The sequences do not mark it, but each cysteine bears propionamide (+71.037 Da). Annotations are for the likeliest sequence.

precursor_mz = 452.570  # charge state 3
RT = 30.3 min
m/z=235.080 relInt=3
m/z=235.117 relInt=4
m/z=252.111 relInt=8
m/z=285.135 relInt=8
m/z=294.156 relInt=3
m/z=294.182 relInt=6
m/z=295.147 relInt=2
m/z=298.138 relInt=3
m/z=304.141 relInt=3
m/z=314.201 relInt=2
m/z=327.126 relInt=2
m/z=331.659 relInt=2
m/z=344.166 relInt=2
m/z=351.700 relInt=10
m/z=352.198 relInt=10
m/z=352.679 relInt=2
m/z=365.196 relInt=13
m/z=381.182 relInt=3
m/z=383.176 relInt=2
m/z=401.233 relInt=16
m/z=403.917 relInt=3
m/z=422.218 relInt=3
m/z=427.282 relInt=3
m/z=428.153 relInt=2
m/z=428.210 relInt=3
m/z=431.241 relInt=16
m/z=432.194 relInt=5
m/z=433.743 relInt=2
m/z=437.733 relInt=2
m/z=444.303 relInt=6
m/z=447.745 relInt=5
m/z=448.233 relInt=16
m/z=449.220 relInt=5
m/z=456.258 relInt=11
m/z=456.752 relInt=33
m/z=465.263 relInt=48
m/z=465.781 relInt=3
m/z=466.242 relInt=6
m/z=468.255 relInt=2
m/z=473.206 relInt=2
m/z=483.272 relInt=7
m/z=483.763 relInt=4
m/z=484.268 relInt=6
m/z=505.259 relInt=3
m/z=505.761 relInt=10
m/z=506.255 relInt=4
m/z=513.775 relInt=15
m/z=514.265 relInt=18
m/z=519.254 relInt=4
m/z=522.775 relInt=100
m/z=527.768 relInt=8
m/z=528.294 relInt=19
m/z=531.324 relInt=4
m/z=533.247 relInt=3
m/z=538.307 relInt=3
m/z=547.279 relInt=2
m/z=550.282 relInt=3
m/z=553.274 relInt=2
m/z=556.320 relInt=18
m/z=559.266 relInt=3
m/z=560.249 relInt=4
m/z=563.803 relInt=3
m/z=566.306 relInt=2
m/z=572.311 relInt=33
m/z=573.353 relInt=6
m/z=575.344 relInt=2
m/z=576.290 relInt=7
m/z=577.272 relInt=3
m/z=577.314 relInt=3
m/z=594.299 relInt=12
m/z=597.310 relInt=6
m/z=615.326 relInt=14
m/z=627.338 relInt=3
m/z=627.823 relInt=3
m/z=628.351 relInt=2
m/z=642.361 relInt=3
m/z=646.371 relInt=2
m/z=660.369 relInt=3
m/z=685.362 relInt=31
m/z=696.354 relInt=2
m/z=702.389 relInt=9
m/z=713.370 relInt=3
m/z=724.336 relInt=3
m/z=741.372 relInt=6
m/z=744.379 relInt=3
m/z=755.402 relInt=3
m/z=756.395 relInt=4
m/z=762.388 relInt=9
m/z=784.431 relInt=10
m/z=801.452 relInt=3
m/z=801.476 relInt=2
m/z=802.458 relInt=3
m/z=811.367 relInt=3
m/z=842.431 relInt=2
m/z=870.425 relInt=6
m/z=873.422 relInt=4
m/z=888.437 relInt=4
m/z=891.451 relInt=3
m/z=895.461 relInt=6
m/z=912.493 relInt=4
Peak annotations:
mz,ion
294.182,y2 +FK
431.241,y3 +H
528.294,y4 +P
615.326,y5 +S
762.388,y6 +F
252.111,b2 +NH
365.196,b3 +L
466.242,b4 +T
594.299,b5 +Q
741.372,b6 +F
597.310,y5-H2O
744.379,y6-H2O
873.422,y7-NH3
235.080,b2-NH3
448.233,b4-H2O
449.220,b4-NH3
576.290,b5-H2O
577.272,b5-NH3
724.336,b6-NH3
811.367,b7-NH3
566.306,a5
352.198,internal HLT
Peptide call: NHLTQFSPHFK
How sure: high, 99%
Molecular formula: C63H90N18O16; Calculated mass: 1354.6782 Da; Cleavages seen: 8 of 10; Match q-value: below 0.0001; Protein's organism: Homo sapiens; Measured neutral mass: 1354.688 Da; Order not shown by the fragments: N1-H2, F10-K11

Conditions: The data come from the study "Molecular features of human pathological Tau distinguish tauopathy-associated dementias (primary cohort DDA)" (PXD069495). The sample is from Homo sapiens. Conditions of this sample: material: cerebral cortex; clinical group: chronic traumatic encephalopathy; extract: sarkosyl-insoluble fraction. Proteolytic enzyme: trypsin. Spectra were acquired on timsTOF Pro.